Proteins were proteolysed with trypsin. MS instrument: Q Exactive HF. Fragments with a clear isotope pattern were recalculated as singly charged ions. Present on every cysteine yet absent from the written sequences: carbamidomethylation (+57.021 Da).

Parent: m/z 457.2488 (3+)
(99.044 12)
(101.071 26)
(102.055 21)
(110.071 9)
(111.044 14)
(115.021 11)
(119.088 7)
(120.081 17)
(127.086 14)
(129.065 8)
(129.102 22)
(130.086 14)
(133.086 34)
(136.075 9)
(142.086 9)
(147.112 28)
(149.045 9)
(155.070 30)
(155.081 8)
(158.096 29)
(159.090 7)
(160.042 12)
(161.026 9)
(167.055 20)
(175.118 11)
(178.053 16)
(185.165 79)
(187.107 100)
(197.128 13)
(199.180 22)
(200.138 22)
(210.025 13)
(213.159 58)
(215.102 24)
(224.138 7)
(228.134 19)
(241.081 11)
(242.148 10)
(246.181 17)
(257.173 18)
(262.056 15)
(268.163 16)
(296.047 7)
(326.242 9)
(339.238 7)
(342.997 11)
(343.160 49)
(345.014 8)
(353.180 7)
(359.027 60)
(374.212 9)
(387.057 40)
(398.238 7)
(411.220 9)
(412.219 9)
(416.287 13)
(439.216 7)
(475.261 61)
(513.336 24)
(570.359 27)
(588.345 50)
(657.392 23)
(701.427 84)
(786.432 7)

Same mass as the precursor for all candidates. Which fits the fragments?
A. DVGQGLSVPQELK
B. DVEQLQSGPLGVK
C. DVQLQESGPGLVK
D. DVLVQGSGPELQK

Choice C, DVQLQESGPGLVK.

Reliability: 0.99
Fragment matches:
101.071	Imm-Q
102.055	Imm-E
129.102	y1-18
130.086	y1-17
147.112	y1
187.107	a2
215.102	b2
246.181	y2
257.173	y5^2+
268.163	internal PGL
343.160	b3
416.287	y4
439.216	b4-17
513.336	y5
570.359	y6
657.392	y7
786.432	y8